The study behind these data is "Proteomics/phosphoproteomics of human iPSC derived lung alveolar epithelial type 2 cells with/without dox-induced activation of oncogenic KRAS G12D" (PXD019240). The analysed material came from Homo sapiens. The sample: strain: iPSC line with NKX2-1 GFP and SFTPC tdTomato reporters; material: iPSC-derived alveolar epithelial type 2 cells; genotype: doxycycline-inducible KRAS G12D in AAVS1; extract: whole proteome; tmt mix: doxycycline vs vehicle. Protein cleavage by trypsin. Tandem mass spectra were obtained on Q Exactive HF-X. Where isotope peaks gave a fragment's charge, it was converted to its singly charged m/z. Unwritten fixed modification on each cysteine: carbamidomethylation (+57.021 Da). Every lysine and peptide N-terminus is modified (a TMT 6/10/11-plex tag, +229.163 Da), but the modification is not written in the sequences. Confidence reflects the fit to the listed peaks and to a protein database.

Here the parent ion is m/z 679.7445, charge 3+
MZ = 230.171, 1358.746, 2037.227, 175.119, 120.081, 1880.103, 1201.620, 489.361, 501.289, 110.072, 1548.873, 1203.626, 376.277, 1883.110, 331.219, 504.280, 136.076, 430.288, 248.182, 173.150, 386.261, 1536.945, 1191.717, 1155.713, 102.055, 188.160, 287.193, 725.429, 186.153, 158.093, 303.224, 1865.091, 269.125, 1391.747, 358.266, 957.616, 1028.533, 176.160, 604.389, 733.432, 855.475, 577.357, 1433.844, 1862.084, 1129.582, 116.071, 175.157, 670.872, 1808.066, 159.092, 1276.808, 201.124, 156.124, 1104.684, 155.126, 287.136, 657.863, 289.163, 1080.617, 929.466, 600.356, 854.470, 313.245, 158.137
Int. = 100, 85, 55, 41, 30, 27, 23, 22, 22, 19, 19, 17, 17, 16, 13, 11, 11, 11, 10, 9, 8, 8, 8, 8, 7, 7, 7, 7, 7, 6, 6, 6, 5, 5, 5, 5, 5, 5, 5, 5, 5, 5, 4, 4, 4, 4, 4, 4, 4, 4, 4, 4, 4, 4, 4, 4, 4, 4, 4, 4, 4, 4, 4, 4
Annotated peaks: 230.171 is cleaved tag | 2037.227 is prec | 120.081 is F immonium | 489.361 is y2 | 501.289 is b3 | 1548.873 is b10 | 376.277 is y1 | 386.261 is b2 | 1536.945 is y9 | 1191.717 is b7 | 102.055 is E immonium | 287.193 is b1 | 358.266 is a2 | 957.616 is b5 | 604.389 is y3 | 733.432 is y4 | 1433.844 is b9 | 1104.684 is b6 | 1080.617 is y7 | 600.356 is b4
Top candidate: GVDVKFSIEDLK
Confidence in the match: secure, 99%
Lower-ranked matches: none close
Calculated mass: 2036.2126 Da; Mass error: -0.5 ppm; Intensity explained: 43%; Backbone bonds with an ion: 11 of 11; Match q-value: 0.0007; Precursor neutral mass: 2036.212 Da